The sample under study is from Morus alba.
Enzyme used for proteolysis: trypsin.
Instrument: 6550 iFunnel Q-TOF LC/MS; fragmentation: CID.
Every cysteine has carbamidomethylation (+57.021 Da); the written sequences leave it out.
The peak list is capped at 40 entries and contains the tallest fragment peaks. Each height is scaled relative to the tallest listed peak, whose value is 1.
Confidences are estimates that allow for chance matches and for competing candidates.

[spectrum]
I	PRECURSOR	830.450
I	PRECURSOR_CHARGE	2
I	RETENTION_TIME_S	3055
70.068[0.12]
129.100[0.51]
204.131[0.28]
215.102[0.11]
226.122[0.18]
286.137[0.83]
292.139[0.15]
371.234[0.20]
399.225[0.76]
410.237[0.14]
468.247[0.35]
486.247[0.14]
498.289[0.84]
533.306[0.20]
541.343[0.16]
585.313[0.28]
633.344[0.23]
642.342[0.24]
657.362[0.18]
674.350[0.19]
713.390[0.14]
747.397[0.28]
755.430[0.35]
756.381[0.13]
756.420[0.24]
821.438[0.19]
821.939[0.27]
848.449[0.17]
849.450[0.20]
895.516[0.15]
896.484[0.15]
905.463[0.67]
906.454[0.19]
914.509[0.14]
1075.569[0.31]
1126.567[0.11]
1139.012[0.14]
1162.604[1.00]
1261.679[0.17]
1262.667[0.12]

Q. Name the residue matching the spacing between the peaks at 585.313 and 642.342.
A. The two peaks differ by 57.029; this matches glycine (G), residue mass 57.021.

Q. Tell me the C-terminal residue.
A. Lysine, K.

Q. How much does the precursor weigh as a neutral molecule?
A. By the relation M = (m/z − 1.00728) × 2, M is 1658.885 Da.

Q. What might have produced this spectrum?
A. VDALVSGIGTGGTVTGAGK
Reliability: very high, 99%

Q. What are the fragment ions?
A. y2+ = 204.131, y7+ = 633.344, y9+ = 747.397, y10+ = 848.449, y11+ = 905.463, y13+ = 1075.569, y14+ = 1162.604, y15+ = 1261.679, b2+ = 215.102, b3+ = 286.137, b4+ = 399.225, b5+ = 498.289, b6+ = 585.313, b7+ = 642.342, b8+ = 755.430, y1-H2O+ = 129.100, p-H2O++ = 821.438, p-NH3++ = 821.939